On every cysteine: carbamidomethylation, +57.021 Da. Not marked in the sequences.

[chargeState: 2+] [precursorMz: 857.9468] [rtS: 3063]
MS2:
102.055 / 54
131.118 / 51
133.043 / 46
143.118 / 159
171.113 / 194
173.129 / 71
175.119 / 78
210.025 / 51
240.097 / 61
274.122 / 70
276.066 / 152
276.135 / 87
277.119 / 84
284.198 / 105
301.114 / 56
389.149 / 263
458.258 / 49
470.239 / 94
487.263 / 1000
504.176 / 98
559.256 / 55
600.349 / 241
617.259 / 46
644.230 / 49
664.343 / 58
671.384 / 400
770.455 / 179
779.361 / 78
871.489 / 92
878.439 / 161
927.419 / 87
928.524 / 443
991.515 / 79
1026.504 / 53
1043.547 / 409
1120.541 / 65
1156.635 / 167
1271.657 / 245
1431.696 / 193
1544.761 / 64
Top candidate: AVLCDLDGTVALPTNR, confident, 99%
Mods: only the fixed ones
Formula: C72H123N21O25S
Precursor mass error: +4.1 ppm
Order not shown by the fragments: A1-V2, G8-T9, P13-N15
Assigned peaks: 133.043 imm(C(cam)); 143.118 a2; 171.113 b2; 175.119 y1; 274.122 LC internal; 276.066 CD internal; 284.198 b3; 389.149 LCD internal; 470.239 y4-NH3; 487.263 y4; 504.176 CDLD internal; 559.256 b5; 600.349 y5; 671.384 y6; 770.455 y7; 927.419 b9-H2O; 928.524 y9; 1026.504 b10-H2O; 1043.547 y10; 1156.635 y11; 1271.657 y12; 1431.696 y13

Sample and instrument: Cleavage enzyme: trypsin. Spectra were recorded on Q Exactive using HCD fragmentation.